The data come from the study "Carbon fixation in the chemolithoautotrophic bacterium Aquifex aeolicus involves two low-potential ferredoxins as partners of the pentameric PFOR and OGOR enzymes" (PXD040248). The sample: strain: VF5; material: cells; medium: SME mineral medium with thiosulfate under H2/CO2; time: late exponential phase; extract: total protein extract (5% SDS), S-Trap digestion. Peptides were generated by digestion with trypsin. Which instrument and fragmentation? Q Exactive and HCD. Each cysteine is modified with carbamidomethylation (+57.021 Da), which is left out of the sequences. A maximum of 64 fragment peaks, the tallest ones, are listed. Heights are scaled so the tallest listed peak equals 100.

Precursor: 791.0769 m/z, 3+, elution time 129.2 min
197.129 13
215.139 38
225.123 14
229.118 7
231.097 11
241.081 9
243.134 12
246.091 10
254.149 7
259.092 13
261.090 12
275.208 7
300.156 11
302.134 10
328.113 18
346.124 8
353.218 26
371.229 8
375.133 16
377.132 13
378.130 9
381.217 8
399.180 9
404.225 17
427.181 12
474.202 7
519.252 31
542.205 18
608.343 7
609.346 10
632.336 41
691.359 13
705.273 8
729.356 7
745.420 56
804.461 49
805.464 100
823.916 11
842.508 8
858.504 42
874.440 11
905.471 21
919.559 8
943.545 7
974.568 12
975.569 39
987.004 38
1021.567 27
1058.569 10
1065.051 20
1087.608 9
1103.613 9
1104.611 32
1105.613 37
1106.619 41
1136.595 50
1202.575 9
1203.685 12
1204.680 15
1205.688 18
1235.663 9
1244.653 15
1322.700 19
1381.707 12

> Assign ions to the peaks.
y2 (275.208) | y8 (943.545) | y9 (1058.569) | y10 (1244.653) | y11 (1381.707) | y11++ (691.359) | y15++ (905.471) | y16++ (987.004) | y18++ (1065.051) | b2 (243.134) | b3 (300.156) | b2-H2O (225.123) | b4-H2O (381.217) | a2 (215.139)

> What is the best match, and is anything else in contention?
ELGVYSEIVHWDTPVEEIKK
P(correct): 99%
Alternatives: none
Probable co-eluting peptide: EESVDYLLLDTAGR [z=2] - b2 (259.092) | b3 (346.124) | y4 (404.225) | y5 (519.252) | y6 (632.336) | y7 (745.420) | y8 (858.504) | y9 (1021.567) | y10 (1136.595) | y11 (1235.663) | y12 (1322.700)